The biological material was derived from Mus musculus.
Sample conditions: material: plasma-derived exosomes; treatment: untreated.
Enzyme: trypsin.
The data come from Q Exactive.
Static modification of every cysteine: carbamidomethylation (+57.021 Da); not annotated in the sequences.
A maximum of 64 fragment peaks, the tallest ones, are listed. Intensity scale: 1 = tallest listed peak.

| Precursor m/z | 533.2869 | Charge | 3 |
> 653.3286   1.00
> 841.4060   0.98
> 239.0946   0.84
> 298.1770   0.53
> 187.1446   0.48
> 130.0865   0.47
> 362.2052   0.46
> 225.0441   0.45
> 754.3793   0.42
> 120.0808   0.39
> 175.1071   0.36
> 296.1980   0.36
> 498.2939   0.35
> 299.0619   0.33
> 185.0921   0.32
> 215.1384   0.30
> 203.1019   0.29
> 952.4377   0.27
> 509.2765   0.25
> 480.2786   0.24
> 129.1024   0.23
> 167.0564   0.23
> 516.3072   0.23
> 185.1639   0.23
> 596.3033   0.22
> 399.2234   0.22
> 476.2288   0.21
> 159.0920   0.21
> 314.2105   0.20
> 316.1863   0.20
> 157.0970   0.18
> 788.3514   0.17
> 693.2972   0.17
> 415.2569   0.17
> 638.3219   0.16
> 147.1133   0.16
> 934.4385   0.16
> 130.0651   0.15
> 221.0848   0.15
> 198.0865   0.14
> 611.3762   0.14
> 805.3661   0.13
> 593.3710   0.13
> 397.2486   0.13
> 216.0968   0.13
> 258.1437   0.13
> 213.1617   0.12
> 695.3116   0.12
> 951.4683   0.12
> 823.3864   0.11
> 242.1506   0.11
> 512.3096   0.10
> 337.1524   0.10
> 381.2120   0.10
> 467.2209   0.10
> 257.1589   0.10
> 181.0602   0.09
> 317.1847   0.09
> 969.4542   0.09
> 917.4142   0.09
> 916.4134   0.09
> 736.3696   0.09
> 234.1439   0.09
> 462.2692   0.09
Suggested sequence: TTLVTIQSTGSFSQK, probability 0.99
Mass error: +1.9 ppm | Source protein: Murinoglobulin-1 (Mug1, P28665) | Residues whose order the peaks leave open: S13-Q14
Labelled peaks:
> 653.3286   1.00 "y6+"
> 841.4060   0.98 "y8+"
> 239.0946   0.84 "?"
> 298.1770   0.53 "b3-H2O+"
> 187.1446   0.48 "int(TL-CO)"
> 130.0865   0.47 "y1-NH3+"
> 362.2052   0.46 "y3+"
> 225.0441   0.45 "?"
> 754.3793   0.42 "y7+"
> 120.0808   0.39 "immonium F"
> 175.1071   0.36 "a2+"
> 296.1980   0.36 "int(TLV-H2O)"
> 498.2939   0.35 "b5-H2O+"
> 299.0619   0.33 "?"
> 185.0921   0.32 "b2-H2O+"
> 215.1384   0.30 "int(TL)"
> 203.1019   0.29 "b2+"
> 952.4377   0.27 "y9-NH3+"
> 509.2765   0.25 "y4+"
> 480.2786   0.24 "?"
> 129.1024   0.23 "y1-H2O+"
> 167.0564   0.23 "?"
> 516.3072   0.23 "b5+"
> 185.1639   0.23 "int(LV-CO)"
> 596.3033   0.22 "y5+"
> 399.2234   0.22 "?"
> 476.2288   0.21 "y9-H2O++"
> 159.0920   0.21 "?"
> 314.2105   0.20 "int(TLV)"
> 316.1863   0.20 "b3+"
> 157.0970   0.18 "?"
> 788.3514   0.17 "?"
> 693.2972   0.17 "?"
> 415.2569   0.17 "b4+"
> 638.3219   0.16 "?"
> 147.1133   0.16 "y1+"
> 934.4385   0.16 "?"
> 130.0651   0.15 "?"
> 221.0848   0.15 "?"
> 198.0865   0.14 "int(QS-H2O)"
> 611.3762   0.14 "b6-H2O+"
> 805.3661   0.13 "?"
> 593.3710   0.13 "?"
> 397.2486   0.13 "b4-H2O+"
> 216.0968   0.13 "int(QS)"
> 258.1437   0.13 "y2-NH3+"
> 213.1617   0.12 "int(LV)"
> 695.3116   0.12 "?"
> 951.4683   0.12 "y9-H2O+"
> 823.3864   0.11 "y8-H2O+"
> 242.1506   0.11 "int(IQ)"
> 512.3096   0.10 "?"
> 337.1524   0.10 "?"
> 381.2120   0.10 "?"
> 467.2209   0.10 "?"
> 257.1589   0.10 "?"
> 181.0602   0.09 "?"
> 317.1847   0.09 "?"
> 969.4542   0.09 "y9+"
> 917.4142   0.09 "?"
> 916.4134   0.09 "?"
> 736.3696   0.09 "y7-H2O+"
> 234.1439   0.09 "?"
> 462.2692   0.09 "?"